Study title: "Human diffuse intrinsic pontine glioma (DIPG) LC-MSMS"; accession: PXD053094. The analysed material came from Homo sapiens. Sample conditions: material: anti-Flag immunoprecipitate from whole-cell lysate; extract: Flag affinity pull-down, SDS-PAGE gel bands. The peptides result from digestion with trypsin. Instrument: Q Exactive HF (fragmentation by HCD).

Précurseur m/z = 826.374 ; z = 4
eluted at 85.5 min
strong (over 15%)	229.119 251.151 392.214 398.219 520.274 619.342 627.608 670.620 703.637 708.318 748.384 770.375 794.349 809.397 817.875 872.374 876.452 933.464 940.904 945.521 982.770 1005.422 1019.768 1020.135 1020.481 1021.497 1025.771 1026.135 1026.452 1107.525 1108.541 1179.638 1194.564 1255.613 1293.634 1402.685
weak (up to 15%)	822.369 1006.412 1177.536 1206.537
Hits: {"DIENQYETQITQIEHEVSSSGQEVQSSAK plus a potassium ion in place of a proton (+37.956 Da), site not determined": "uncertain"}
Peak labels:
b2: 229.119
y4: 392.214
y5: 520.274
y6: 619.342
y7: 748.384
y8: 876.452
y9: 933.464
b15++: 940.904
b16++: 1005.422
y10: 1020.481
y19-NH3++: 1026.452
y11: 1107.525
y12-NH3: 1177.536
y12: 1194.564
y13: 1293.634